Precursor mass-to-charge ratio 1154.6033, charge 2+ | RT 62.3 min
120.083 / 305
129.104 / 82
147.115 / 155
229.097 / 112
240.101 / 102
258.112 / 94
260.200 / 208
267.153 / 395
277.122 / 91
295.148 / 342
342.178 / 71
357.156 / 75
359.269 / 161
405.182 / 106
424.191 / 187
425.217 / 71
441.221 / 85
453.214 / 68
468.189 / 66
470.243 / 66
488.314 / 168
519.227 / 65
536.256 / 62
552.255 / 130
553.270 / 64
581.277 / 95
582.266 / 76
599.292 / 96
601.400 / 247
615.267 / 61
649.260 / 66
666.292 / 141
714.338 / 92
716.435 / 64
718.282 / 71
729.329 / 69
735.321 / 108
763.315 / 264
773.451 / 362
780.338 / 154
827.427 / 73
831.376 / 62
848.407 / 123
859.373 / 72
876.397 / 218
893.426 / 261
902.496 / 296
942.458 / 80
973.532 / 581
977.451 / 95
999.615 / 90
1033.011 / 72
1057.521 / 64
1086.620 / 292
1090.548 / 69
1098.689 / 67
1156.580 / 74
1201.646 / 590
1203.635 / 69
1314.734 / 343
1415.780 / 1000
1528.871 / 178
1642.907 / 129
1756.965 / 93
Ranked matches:
- FFEQNNITLDIAEGDLEVIK (secure, 99%)
Modifications: none | Molecular formula: C104H162N24O35 | Theoretical neutral mass: 2307.1634 Da | Mass error: +12.4 ppm | Bond coverage: 18 of 19 | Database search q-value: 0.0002 | Organism: Carnobacterium maltaromaticum | Order not shown by the fragments: none
Fragment matches:
120.083 / 305 "imm F"
129.104 / 82 "y1-H2O"
147.115 / 155 "y1"
229.097 / 112 "internal-NN"
240.101 / 102 "internal-EQ-H2O"
258.112 / 94 "internal-EQ"
260.200 / 208 "y2"
267.153 / 395 "a2"
277.122 / 91 "internal-FE"
295.148 / 342 "b2"
342.178 / 71 "n/a"
357.156 / 75 "internal-QNN"
359.269 / 161 "y3"
405.182 / 106 "internal-FEQ"
424.191 / 187 "b3"
425.217 / 71 "n/a"
441.221 / 85 "n/a"
453.214 / 68 "n/a"
468.189 / 66 "n/a"
470.243 / 66 "internal-QNNI"
488.314 / 168 "y4"
519.227 / 65 "internal-FEQN"
536.256 / 62 "n/a"
552.255 / 130 "b4"
553.270 / 64 "n/a"
581.277 / 95 "n/a"
582.266 / 76 "n/a"
599.292 / 96 "n/a"
601.400 / 247 "y5"
615.267 / 61 "n/a"
649.260 / 66 "n/a"
666.292 / 141 "b5"
714.338 / 92 "n/a"
716.435 / 64 "y6"
718.282 / 71 "n/a"
729.329 / 69 "n/a"
735.321 / 108 "n/a"
763.315 / 264 "b6-NH3"
773.451 / 362 "y7"
780.338 / 154 "b6"
827.427 / 73 "n/a"
831.376 / 62 "n/a"
848.407 / 123 "n/a"
859.373 / 72 "n/a"
876.397 / 218 "b7-NH3"
893.426 / 261 "b7"
902.496 / 296 "y8"
942.458 / 80 "n/a"
973.532 / 581 "y9"
977.451 / 95 "b8-NH3"
999.615 / 90 "n/a"
1033.011 / 72 "n/a"
1057.521 / 64 "n/a"
1086.620 / 292 "y10"
1090.548 / 69 "n/a"
1098.689 / 67 "n/a"
1156.580 / 74 "n/a"
1201.646 / 590 "y11"
1203.635 / 69 "n/a"
1314.734 / 343 "y12"
1415.780 / 1000 "y13"
1528.871 / 178 "y14"
1642.907 / 129 "y15"
1756.965 / 93 "y16"

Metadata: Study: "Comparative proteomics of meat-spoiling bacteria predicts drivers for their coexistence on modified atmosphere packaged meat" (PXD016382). Sample conditions: material: bacterial cells; medium: meat simulation medium; time: exponential growth phase. The digesting enzyme was trypsin. Acquisition: HCD on Q Exactive HF-X.